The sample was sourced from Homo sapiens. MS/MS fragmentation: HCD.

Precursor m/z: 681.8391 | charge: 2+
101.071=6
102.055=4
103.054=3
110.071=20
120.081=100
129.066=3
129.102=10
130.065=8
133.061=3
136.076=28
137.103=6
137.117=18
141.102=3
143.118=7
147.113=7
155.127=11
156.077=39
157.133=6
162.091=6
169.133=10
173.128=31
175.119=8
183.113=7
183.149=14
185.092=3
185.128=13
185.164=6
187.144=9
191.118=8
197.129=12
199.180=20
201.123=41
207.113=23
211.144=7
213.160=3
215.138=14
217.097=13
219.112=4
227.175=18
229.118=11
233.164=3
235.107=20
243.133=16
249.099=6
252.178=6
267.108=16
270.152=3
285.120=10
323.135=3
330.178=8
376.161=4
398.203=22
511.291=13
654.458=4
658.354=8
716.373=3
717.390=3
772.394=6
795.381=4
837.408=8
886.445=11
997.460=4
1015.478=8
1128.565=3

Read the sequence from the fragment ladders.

The 2+ precursor ion, m/z 681.8391, has neutral mass 1361.664 Da.

The y ladder begins at 19.018 (water plus a proton) and is read from the C-terminus:
y1 156.077: +137.059 = H
y2 285.120: +129.043 = perhaps E
y3 398.203: +113.083 = L/I
y4 511.291: +113.088 = L/I
y5 658.354: +147.063 = F
y6 772.394: +114.040 = N
y7 886.445: +114.051 = N
y8 1015.478: +129.033 = E
y9 1128.565: +113.087 = L/I
Mass difference, last y ion to MH+: 234.11 = a gap, perhaps A + Y, or F + S, or H + P

From these steps alone: (234.11 Da)LENNFLL(129.043 Da)H. Mass does not tell L from I, so L stands for either.

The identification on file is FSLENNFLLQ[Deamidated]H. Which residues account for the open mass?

FS weighs 234.100, for the gap of 234.11.
Q[Deamidated] weighs 129.043, for the gap of 129.043.
The peptide's calculated mass is 1361.662 Da.

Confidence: 99%
Explained peaks:
- imm(E), 102.055
- imm(H), 110.071
- imm(F), 120.081
- y1, 156.077
- int SL-CO, 173.128
- int SL-H2O, 183.113
- int LL-CO, 199.180
- int SL, 201.123
- a2, 207.113
- int LE-CO, 215.138
- b2-H2O, 217.097
- int LL, 227.175
- b2, 235.107
- int LE, 243.133
- y2-H2O, 267.108
- y2, 285.120
- b3-H2O, 330.178
- int NNF, 376.161
- y3, 398.203
- y4, 511.291
- y5, 658.354
- y6, 772.394
- y7, 886.445
- y8-H2O, 997.460
- y8, 1015.478
- y9, 1128.565